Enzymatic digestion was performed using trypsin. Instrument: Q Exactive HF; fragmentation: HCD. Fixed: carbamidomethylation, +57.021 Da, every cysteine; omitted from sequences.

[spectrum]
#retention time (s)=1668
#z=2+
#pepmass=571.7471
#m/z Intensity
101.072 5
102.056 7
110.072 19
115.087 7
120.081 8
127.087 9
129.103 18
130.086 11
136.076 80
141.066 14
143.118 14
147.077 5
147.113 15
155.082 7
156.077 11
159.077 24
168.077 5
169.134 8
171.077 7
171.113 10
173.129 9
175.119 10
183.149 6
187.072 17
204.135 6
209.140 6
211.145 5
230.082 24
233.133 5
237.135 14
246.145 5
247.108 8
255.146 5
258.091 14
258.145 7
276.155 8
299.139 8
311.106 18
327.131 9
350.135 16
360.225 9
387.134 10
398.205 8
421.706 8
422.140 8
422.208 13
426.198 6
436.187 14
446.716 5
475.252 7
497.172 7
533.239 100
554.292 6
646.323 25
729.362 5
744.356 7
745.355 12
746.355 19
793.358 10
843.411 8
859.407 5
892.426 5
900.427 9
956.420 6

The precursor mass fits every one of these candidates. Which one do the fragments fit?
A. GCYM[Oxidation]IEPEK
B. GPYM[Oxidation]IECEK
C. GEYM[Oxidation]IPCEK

Final answer: C, GEYM[Oxidation]IPCEK. Compare the matched b and y ions: 2 for A, 4 for B and 10 for C.

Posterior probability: 99%
Annotation: 102.056 = imm E; 129.103 = y1-H2O; 130.086 = y1-NH3; 136.076 = imm Y; 147.113 = y1; 159.077 = a2; 183.149 = IP-CO internal; 187.072 = b2; 211.145 = IP internal; 258.091 = PC internal; 258.145 = y2-H2O; 276.155 = y2; 311.106 = YM[Oxidation] internal; 350.135 = b3; 387.134 = PCE internal; 436.187 = y3; 497.172 = b4; 533.239 = y4; 646.323 = y5; 729.362 = y6-CH4SO; 793.358 = y6; 892.426 = y7-CH4SO; 956.420 = y7